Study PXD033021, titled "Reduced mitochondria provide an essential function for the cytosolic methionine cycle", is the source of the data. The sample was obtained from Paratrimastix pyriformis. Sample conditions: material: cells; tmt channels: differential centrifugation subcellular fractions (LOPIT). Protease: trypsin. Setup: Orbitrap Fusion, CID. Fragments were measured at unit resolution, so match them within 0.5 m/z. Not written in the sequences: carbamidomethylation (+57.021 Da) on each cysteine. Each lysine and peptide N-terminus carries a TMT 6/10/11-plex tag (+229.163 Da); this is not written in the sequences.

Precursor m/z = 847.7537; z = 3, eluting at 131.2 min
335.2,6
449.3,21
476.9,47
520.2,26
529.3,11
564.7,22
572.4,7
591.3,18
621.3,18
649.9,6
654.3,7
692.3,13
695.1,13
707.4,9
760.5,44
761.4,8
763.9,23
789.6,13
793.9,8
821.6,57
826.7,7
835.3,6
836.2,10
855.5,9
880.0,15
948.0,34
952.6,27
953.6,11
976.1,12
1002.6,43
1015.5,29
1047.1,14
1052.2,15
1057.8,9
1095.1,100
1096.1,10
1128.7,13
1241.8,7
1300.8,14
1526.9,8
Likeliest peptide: FIAAQPAQ(deam)ALGDICYTAANCR
Match confidence: likely
Other possibilities: FIAAQ(deam)PAQALGDICYTAANCR, unlikely
From protein: Narbonolide/10-deoxymethynolide synthase PikA1 (PAPYR_8948, A0ABQ8U9J5)
Species: Paratrimastix pyriformis
Neutral mass: 2540.239 Da
Annotation, taking the likeliest candidate: y2 (335.2), y3 (449.3), y4 (520.2), y9^2 or b9^2 (564.7), y5 (591.3), b10^2 (621.3), b11^2 (649.9), y6 (692.3), y12^2 or b12^2 (707.4), b5 (760.5), b5 13C (761.4), b13^2 (763.9), b14-18^2 (835.3), y7 (855.5), b16^2 (976.1), b17-18^2 (1002.6), y8 (1015.5), b18^2 (1047.1), b8 (1057.8), b19-18^2 (1095.1), b9 or y9 (1128.7), b10 (1241.8), y11 (1300.8), b13 (1526.9)